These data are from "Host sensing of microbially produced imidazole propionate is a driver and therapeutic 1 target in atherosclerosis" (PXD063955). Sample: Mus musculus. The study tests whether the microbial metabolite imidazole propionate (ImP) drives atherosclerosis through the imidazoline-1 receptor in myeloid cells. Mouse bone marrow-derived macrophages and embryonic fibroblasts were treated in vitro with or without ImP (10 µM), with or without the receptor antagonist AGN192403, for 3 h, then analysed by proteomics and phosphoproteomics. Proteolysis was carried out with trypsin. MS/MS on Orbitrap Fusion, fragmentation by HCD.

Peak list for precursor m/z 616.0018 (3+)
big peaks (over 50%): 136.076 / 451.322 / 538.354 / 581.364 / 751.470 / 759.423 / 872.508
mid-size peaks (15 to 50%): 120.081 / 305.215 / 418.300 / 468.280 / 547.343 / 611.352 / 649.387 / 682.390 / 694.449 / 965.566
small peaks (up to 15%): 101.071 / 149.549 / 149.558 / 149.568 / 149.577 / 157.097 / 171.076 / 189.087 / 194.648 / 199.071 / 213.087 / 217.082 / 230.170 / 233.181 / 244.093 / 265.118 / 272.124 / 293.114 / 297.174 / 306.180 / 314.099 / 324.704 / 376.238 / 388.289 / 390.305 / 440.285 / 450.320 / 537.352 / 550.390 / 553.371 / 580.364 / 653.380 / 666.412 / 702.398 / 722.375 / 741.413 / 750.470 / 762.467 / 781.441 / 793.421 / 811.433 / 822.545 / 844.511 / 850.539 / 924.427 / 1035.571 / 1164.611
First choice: [+304.2071]-LEPDLYEAC[+57.0215]K[+304.2071]
Reliability: 99%
Calculated mass: 1844.9839 Da
Intensity explained: 52%
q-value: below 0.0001
Species: Mus musculus
Measured neutral mass: 1844.984 Da
Stretches of unproven order: P3-D4
Annotated peaks:
451.32,y1
611.35,y2
306.18,y2^2
682.39,y3
811.43,y4
418.30,b1
547.34,b2
759.42,b4
872.51,b5
1035.57,b6
1164.61,b7
793.42,y4-H2O
741.41,b4-H2O
390.31,a1
844.51,a5
213.09,internal PD
265.12,internal YE-CO
293.11,internal YE
136.08,imm(Y)
305.22,tag ion